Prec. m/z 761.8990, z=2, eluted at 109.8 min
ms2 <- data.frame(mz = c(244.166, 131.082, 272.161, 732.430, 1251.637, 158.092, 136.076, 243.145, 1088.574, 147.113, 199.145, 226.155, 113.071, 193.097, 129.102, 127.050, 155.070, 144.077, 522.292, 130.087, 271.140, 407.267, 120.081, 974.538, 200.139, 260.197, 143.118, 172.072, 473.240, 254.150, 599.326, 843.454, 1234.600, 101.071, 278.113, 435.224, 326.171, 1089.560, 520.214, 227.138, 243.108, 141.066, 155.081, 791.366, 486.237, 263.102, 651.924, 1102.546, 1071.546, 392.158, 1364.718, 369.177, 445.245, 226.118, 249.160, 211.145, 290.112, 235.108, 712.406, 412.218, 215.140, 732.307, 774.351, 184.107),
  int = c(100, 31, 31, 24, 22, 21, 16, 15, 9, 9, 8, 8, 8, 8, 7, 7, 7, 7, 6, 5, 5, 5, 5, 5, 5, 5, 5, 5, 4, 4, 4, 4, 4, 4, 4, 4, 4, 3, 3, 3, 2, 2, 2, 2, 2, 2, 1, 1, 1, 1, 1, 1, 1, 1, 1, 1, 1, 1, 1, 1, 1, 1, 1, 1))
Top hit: [Carbamidomethyl]-TLYNNQPIDFLK
Confidence: 80%
What each peak is:
* 147.113 = y1
* 260.197 = y2
* 407.267 = y3
* 522.292 = y4
* 732.430 = y6
* 974.538 = y8
* 1088.574 = y9
* 1251.637 = y10
* 1364.718 = y11
* 272.161 = b2
* 435.224 = b3
* 791.366 = b6
* 129.102 = y1-H2O
* 130.087 = y1-NH3
* 843.454 = y7-NH3
* 1071.546 = y9-NH3
* 1234.600 = y10-NH3
* 254.150 = b2-H2O
* 131.082 = a1
* 244.166 = a2
* 211.145 = int. PI
* 226.118 = int. QP
* 235.108 = int. DF-CO
* 243.108 = int. NQ
* 263.102 = int. DF
* 278.113 = int. YN
* 326.171 = int. PID
* 392.158 = int. YNN
* 473.240 = int. PIDF
* 520.214 = int. YNNQ
* 101.071 = Q immonium
* 120.081 = F immonium
* 136.076 = Y immonium

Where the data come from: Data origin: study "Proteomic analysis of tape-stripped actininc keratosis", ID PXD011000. Sampled organism(s): Homo sapiens. Recorded for this sample: material: skin stratum corneum (tape strip); clinical group: actinic keratosis lesion. Peptides were produced with trypsin as the protease. Instrument: Q Exactive, HCD.